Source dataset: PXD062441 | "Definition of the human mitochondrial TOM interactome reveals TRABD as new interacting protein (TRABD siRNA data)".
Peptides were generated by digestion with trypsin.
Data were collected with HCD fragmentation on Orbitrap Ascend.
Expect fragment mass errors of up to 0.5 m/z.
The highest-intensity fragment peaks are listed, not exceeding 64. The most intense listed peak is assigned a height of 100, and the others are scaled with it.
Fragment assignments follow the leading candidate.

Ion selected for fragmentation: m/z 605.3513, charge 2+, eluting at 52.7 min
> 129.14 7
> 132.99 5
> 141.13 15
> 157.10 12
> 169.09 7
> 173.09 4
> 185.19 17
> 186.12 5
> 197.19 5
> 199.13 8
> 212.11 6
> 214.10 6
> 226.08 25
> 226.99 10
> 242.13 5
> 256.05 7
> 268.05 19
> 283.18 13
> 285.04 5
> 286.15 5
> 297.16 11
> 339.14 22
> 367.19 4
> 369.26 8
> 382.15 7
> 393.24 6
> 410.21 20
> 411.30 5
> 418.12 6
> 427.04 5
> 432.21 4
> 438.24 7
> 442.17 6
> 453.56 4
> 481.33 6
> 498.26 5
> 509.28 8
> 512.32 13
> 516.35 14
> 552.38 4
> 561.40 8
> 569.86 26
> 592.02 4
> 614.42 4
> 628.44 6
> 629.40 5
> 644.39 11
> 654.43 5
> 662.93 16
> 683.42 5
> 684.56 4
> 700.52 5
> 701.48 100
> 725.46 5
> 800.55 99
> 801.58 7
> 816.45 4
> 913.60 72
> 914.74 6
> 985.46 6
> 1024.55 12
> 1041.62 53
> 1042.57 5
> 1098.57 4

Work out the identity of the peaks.
- 185.19: y1
- 256.05: y2
- 369.26: y3
- 516.35: y4
- 644.39: y5
- 701.48: y6
- 800.55: y7
- 913.60: y8
- 1041.62: y9
- 569.86: y10²⁺
- 169.09: b2
- 297.16: b3
- 410.21: b4
- 509.28: b5
- 498.26: y4-H2O
- 683.42: y6-H2O
- 1024.55: y9-NH3
- 393.24: b4-NH3
- 141.13: a2
- 481.33: a5
- 411.30: b4+i
- 801.58: y7+i
- 914.74: y8+i
- 1042.57: y9+i

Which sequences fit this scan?
APQLVGQFIAR[Label:13C(6)15N(4)]
Match probability: 99%

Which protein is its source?
Programmed cell death protein 4 (PDCD4, Q53EL6), residues 257 to 267.